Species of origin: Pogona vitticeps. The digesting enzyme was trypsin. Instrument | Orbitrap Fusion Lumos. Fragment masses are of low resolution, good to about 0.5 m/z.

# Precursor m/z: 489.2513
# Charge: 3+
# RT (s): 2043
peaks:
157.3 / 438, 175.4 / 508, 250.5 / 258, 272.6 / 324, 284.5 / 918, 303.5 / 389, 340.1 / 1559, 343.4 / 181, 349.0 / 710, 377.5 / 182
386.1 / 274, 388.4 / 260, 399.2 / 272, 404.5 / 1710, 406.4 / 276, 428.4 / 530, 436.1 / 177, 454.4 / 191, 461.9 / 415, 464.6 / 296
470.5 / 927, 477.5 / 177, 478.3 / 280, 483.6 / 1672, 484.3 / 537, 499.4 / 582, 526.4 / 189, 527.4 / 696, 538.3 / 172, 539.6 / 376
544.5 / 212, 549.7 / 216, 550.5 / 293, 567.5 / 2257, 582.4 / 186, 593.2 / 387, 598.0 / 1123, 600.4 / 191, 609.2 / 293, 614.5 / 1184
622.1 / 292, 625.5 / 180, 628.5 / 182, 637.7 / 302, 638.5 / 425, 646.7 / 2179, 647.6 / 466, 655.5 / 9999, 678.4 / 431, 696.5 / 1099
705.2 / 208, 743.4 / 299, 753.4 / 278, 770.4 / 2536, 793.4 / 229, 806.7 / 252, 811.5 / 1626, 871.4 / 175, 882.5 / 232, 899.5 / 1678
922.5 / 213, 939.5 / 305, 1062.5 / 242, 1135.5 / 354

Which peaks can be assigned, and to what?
{"175.4": "y1", "303.5": "y2", "404.5": "y3", "567.5": "y4", "284.5": "y4++", "696.5": "y5", "811.5": "y6", "406.4": "y6++", "939.5": "y7", "598.0": "y9++", "705.2": "y11++", "428.4": "b4", "527.4": "b5", "770.4": "b7", "386.1": "b7++", "899.5": "b8", "1062.5": "b9", "550.5": "y4-NH3", "470.5": "y7++ or y11+++", "646.7": "b11++ or y10-H2O++", "655.5": "b6 or y10++", "483.6": "prec-H2O+++"}

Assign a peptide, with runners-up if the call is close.
- GVDRVQDEYTKR | very strong, 99%